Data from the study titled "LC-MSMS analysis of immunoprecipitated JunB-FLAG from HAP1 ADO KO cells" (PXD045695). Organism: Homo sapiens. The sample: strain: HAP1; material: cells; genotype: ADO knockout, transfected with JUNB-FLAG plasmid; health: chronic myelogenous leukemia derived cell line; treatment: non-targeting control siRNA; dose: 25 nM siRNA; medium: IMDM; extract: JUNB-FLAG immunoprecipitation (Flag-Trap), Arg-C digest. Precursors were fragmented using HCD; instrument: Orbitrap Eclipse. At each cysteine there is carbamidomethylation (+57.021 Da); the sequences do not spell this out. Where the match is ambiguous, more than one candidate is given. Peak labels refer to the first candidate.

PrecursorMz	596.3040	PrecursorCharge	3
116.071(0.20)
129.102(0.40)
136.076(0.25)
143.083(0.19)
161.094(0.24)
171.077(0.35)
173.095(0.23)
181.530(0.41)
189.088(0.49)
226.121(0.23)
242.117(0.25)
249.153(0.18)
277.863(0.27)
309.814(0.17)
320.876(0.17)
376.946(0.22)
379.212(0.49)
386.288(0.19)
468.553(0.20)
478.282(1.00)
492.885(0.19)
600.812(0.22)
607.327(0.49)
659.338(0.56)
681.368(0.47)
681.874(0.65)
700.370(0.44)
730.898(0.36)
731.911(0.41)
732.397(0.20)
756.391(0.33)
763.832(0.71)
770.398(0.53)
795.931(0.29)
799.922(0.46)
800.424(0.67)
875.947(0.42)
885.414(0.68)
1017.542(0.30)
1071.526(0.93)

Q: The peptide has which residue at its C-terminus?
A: Arginine, written R.

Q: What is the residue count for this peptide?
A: Residues: 16.

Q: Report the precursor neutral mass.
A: From (m/z − 1.00728) × 3 we get 1785.890 Da.

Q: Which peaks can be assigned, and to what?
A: y(4) (478.282) | y(9) (1071.526) | y(7) (885.414) | y(14)²⁺ iso1 (800.424) | y(6) (770.398) | y(5) (607.327) | b(2) (189.088) | y(3) (379.212) | y(14)²⁺ (799.922) | y(12)²⁺ (700.370) | b(2)-H2O (171.077) | b(10) (1017.542) | imm. Y (136.076) | b(3)-H2O (242.117) | a(2) (161.094) | int(TA) (173.095)

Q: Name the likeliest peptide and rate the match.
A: STAQSLKSVDYEVFGR
Certainty: confident, 99%

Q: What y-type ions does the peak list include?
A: y3, y4, y5, y6, y7, y9, y12 and y14.

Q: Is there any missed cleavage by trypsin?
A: No cut occurred after K7, so the count is 1.